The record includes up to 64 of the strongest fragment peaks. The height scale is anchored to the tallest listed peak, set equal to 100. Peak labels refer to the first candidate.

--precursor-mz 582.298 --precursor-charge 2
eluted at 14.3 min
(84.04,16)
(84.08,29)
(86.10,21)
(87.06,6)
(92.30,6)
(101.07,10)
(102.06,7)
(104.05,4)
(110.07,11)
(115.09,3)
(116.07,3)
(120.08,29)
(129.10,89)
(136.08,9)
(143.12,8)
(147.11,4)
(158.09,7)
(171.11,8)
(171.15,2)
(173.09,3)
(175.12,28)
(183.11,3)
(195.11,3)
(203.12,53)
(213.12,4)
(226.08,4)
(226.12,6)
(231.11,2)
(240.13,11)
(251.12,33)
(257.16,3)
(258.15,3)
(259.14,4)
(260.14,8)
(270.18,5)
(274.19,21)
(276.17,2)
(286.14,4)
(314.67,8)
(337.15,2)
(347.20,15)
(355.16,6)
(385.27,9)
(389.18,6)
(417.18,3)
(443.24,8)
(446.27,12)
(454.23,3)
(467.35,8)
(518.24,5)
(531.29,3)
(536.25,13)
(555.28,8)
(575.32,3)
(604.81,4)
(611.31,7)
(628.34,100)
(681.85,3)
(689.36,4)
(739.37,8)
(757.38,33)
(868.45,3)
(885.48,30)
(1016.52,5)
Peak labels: {"y1 +R": 175.12, "y2 +V": 274.19, "y4 +QE": 531.29, "y5 +P": 628.34, "y5++": 314.67, "y6 +E": 757.38, "y7 +K": 885.48, "y7++": 443.24, "y8 +M": 1016.52, "b4": 536.25, "y1-NH3": 158.09, "y2-NH3": 257.16, "y5-NH3": 611.31, "y6-H2O": 739.37, "y7-NH3": 868.45, "b4-H2O": 518.24, "a2": 251.12, "internal PQ": 226.12, "internal KE-H2O": 240.13, "internal KE": 258.15, "internal MK": 260.14, "internal EPQ-H2O": 337.15, "internal EPQ": 355.16, "internal MKE": 389.18, "internal PQEV": 454.23, "Imm-E-H2O": 84.04, "Imm-K-NH3": 84.08, "Imm-Q": 101.07, "Imm-E": 102.06, "Imm-M": 104.05, "Imm-F": 120.08}
Potential peptides:
1. FMKEPQEVR, probability 99%
Modified residues: none
Elemental formula: C51H82N14O15S
Cleavages seen: 7 of 8

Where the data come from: Three runs acquired in data-dependent mode are present. Peptides were generated by digestion with trypsin. The technique used to fragment the peptides was HCD.